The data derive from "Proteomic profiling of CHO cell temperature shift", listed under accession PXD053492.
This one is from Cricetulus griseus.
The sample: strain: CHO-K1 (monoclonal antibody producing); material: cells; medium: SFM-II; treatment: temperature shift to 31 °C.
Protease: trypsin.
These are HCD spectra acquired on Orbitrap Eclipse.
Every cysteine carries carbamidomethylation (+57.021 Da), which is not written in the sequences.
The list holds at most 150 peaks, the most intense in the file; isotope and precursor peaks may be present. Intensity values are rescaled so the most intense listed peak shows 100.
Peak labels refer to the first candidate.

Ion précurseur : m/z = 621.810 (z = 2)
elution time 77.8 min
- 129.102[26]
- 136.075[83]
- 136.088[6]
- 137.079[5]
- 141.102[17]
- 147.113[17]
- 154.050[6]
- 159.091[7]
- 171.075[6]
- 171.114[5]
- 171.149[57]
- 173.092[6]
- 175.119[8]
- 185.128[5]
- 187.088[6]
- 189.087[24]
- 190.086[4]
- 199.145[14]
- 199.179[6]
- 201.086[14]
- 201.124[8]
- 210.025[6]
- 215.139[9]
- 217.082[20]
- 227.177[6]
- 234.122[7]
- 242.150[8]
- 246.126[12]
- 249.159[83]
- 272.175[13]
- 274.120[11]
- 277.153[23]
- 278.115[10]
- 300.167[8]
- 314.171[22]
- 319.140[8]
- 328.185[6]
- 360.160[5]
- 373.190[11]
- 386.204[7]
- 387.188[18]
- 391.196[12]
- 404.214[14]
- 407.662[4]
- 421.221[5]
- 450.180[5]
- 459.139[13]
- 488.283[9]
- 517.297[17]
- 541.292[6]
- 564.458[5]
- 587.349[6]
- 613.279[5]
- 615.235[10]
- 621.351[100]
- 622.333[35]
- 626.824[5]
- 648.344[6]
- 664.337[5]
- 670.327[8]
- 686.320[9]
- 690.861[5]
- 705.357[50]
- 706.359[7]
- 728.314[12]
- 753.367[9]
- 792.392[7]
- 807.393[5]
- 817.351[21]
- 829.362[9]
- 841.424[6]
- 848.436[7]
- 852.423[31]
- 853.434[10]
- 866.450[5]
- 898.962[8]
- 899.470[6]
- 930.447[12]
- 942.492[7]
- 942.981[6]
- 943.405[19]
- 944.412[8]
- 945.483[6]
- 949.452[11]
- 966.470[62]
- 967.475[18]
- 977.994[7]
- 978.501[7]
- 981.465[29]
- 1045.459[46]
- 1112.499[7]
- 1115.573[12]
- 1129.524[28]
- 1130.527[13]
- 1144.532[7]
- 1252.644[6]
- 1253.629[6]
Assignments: {"147.11": "y1", "404.21": "y3", "517.30": "y4", "648.34": "y5", "705.36": "y6", "852.42": "y7", "966.47": "y8", "1129.52": "y9", "277.15": "b2", "391.20": "b3", "129.10": "y1-H2O", "386.20": "y3-H2O", "387.19": "y3-NH3", "1112.50": "y9-NH3", "373.19": "b3-H2O", "949.45": "b8-H2O", "249.16": "a2", "319.14": "NFG internal", "450.18": "NFGM internal", "136.08": "imm Y", "137.08": "imm Y iso1", "706.36": "y6 iso1", "967.48": "y8 iso1", "1130.53": "y9 iso1"}
Assignment: IYNFGMIQEK (secure)
Modified residues: none
Chemical formula: C57H87N13O16S
Share of listed intensity explained: 40%
Species: Cricetulus griseus
Neutral mass: 1241.605 Da
Residues the ladder does not order: Q8-E9